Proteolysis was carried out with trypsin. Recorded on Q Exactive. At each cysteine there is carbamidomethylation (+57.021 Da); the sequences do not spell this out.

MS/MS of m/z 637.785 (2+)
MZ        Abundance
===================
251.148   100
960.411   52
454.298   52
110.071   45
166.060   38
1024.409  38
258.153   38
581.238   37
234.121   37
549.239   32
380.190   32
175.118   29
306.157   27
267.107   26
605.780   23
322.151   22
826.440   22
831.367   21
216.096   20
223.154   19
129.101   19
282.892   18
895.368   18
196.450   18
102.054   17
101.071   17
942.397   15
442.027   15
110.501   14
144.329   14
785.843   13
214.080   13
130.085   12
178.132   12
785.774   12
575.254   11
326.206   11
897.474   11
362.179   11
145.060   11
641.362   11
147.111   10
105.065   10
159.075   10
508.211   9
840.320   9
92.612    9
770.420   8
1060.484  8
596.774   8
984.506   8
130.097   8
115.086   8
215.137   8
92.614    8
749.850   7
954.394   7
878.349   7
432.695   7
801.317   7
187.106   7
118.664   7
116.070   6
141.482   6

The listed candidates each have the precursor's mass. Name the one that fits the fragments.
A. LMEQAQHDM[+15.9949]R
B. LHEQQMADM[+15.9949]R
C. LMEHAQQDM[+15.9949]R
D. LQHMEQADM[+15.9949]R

B, sequence LHEQQMADM[+15.9949]R. b and y ions with a match: 3 for A, 8 for B, 3 for C and 4 for D.

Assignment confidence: 85%
Could also be: LHEQQM[+15.9949]ADMR 10%
Fragment assignments (top candidate):
101.07: Q immonium
102.05: E immonium
110.07: H immonium
175.12: y1
223.15: a2
251.15: b2
258.15: y2-CH4SO
322.15: y2
362.18: b3-H2O
380.19: b3
508.21: y4
549.24: y9-CH4SO++
575.25: y5-CH4SO
581.24: y9++
605.78: precursor-CH4SO++
831.37: y7-CH4SO
878.35: y7-NH3
895.37: y7
960.41: y8-CH4SO
1024.41: y8